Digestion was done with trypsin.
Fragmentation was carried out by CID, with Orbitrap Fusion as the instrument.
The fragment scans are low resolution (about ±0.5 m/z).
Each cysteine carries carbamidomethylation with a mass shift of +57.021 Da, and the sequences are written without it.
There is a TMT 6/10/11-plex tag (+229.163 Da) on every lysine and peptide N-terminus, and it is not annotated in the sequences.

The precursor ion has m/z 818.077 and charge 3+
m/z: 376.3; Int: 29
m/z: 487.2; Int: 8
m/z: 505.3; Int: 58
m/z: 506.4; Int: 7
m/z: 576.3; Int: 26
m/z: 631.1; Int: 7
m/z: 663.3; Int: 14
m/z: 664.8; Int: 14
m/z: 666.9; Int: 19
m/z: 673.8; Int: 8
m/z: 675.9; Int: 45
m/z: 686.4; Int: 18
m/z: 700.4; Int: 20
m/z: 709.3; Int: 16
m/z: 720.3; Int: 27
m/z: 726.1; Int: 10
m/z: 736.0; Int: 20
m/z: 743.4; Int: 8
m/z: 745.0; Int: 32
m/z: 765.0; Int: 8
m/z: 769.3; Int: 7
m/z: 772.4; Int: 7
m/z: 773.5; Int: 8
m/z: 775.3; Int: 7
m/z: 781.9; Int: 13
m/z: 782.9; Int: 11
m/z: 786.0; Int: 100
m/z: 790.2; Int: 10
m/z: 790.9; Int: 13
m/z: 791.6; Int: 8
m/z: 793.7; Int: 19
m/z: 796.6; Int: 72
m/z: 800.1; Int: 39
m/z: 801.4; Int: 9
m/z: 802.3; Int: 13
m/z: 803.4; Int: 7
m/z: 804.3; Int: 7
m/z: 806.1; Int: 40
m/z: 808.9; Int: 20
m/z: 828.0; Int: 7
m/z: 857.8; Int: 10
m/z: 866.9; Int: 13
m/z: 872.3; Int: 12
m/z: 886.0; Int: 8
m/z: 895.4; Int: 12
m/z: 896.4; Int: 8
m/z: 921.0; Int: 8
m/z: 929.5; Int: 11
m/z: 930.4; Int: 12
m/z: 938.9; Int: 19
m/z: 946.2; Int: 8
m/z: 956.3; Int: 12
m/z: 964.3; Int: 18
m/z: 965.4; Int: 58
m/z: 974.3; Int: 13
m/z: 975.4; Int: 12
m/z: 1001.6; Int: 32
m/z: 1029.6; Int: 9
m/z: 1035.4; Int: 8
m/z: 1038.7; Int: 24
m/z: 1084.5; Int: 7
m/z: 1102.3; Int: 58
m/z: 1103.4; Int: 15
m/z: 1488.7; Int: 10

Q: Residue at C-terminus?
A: Lysine, K.

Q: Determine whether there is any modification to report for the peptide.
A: Yes, namely oxidation on M10.

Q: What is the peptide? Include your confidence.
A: TELLGEETPM[+15.9949]AADEGSAEK
Confidence: 0.99

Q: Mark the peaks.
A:
376.3  y(1)
487.2  y(2)-H2O
505.3  y(2)
506.4  y(2) 13C
576.3  y(3)
663.3  y(4)
664.8  b(10)-H2O^2
666.9  y(11)-H2O^2
673.8  b(10)^2
675.9  y(11)^2
686.4  b(4)
700.4  b(11)-H2O^2
709.3  b(11)^2
720.3  y(5)
726.1  y(12)^2
736.0  b(12)-H2O^2
743.4  b(5)
745.0  b(12)^2
781.9  y(13)-H2O^2
790.9  y(13)^2
802.3  b(13)^2
866.9  b(14)^2
895.4  b(15)^2
938.9  b(16)^2
965.4  b(17)-H2O^2
974.3  b(17)^2
1001.6  b(7)
1035.4  y(8)
1084.5  b(8)-H2O
1488.7  b(12)

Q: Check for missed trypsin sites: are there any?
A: The peptide contains none.

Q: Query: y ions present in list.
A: y1, y2, y3, y4, y5, y8, y11, y12 and y13.